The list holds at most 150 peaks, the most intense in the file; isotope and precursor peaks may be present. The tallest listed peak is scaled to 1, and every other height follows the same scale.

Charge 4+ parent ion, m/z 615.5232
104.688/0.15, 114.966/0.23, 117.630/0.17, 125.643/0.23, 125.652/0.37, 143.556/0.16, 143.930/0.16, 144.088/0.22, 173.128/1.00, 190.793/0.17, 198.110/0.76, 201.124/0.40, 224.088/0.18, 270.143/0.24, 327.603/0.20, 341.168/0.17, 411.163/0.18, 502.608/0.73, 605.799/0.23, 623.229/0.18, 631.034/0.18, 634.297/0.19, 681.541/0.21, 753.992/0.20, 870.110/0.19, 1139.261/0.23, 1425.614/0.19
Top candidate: no peptide assigned

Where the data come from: Organisms in this study: Mycobacterium tuberculosis and Homo sapiens. Experimental condition: extract: FASP tryptic digest. The protease here was trypsin. The instrument in this experiment was Q Exactive; ions were fragmented by HCD.